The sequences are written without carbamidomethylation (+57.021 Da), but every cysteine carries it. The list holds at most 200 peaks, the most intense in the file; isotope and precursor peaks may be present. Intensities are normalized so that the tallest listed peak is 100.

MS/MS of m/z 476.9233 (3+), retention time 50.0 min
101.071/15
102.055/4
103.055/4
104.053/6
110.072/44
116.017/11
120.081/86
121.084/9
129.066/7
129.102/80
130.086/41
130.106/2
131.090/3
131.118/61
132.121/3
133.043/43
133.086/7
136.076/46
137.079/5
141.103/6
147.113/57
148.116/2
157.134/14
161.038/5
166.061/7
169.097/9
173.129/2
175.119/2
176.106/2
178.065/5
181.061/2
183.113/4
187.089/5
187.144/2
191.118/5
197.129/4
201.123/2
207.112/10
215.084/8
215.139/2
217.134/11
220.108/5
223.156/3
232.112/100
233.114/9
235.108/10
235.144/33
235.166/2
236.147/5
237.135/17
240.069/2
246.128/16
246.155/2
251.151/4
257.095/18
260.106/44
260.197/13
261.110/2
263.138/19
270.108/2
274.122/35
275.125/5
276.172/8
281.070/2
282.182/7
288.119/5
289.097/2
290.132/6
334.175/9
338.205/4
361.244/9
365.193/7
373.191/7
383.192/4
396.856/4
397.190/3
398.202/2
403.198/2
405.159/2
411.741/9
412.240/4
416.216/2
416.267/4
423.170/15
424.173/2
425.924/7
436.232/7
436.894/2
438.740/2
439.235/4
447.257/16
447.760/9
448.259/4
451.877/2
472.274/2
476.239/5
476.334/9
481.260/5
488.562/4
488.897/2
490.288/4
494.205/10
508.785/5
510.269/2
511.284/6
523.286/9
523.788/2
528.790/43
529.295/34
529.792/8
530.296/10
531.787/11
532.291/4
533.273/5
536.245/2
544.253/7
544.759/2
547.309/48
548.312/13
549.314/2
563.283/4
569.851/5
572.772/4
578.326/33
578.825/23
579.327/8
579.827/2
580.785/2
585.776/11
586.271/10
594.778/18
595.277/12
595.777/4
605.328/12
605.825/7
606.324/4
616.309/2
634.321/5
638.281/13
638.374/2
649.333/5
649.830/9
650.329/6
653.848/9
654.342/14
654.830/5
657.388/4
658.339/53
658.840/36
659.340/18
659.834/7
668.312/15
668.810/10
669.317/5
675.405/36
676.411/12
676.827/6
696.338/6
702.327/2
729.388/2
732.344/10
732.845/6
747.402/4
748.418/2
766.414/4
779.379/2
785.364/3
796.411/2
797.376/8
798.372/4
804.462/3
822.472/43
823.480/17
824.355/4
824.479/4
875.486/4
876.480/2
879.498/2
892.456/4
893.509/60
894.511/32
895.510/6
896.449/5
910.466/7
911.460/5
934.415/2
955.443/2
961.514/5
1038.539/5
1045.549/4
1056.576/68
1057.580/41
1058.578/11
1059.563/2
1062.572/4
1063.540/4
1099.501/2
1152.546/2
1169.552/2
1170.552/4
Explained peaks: 147.113 y1 +K | 260.197 y2 +I | 361.244 y3 +T | 490.288 y4 +E | 547.309 y5 +G | 675.405 y6 +K | 338.205 y6^2+ | 822.472 y7 +F | 411.741 y7^2+ | 893.509 y8 +A | 447.257 y8^2+ | 1056.576 y9 +Y | 528.790 y9^2+ | 578.326 y10^2+ +V | 658.339 y11^2+ +C | 274.122 b2 +LC | 373.191 b3 +V | 129.102 y1-H2O | 130.086 y1-NH3 | 472.274 y4-H2O | 237.135 y4-NH3^2+ | 657.388 y6-H2O | 804.462 y7-H2O | 438.740 y8-NH3^2+ | 649.333 y11-H2O^2+ | 649.830 y11-NH3^2+ | 1152.546 b10-NH3 | 246.128 a2 | 187.144 int(TI-CO) | 197.129 int(TI-H2O) | 207.112 int(YA-CO) | 215.139 int(TI) | 232.112 int(CV-CO) | 235.108 int(YA) | 235.144 int(VY-CO) | 260.106 int(CV) | 263.138 int(VY) | 270.108 int(GET-H2O) | 276.172 int(FK) | 288.119 int(GET) | 334.175 int(VYA) | 416.216 int(KGET) | 423.170 int(CVY) | 494.205 int(CVYA) | 510.269 int(YAFK) | 102.055 imm. E | 120.081 imm. F | 133.043 imm. C(cam) | 136.076 imm. Y | 121.084 imm. F M+1 | 130.106 y1-H2O M+1 | 131.090 y1-NH3 M+1 | 137.079 imm. Y M+1 | 148.116 y1 M+1 | 233.114 int(CV-CO) M+1 | 236.147 int(VY-CO) M+1 | 261.110 int(CV) M+1 | 275.125 b2 M+1 | 412.240 y7^2+ M+1 | 424.173 int(CVY) M+1 | 447.760 y8^2+ M+1 | 448.259 y8^2+ M+2 | 529.295 y9^2+ M+1 | 529.792 y9^2+ M+2 | 530.296 y9^2+ M+3 | 548.312 y5 M+1 | 549.314 y5 M+2 | 578.825 y10^2+ M+1 | 579.327 y10^2+ M+2 | 579.827 y10^2+ M+3 | 650.329 y11-NH3^2+ M+1 | 658.840 y11^2+ M+1 | 659.340 y11^2+ M+2 | 676.411 y6 M+1 | 823.480 y7 M+1 | 824.479 y7 M+2 | 894.511 y8 M+1 | 895.510 y8 M+2 | 1057.580 y9 M+1 | 1058.578 y9 M+2
First choice: LCVYAFKGETIK (prob. 0.99)
Chemical formula: C66H105N15O18S
Theoretical neutral mass: 1427.7483 Da
Precursor error: -0.1 ppm
Matched intensity: 67%
Backbone bonds with an ion: 11 of 11
Protein: Serine protease FAM111A (FAM111A, Q96PZ2)
Residues: 211-222
Taxon: Homo sapiens
Precursor neutral mass: 1427.748 Da

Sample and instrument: The sample analysed here came from Homo sapiens. Recorded for this sample: strain: U2OS; treatment: hydroxyurea; time: 24 h; extract: His10-SUMO-2 conjugate purification (denaturing). The protease here was trypsin. Method used for fragmentation: HCD.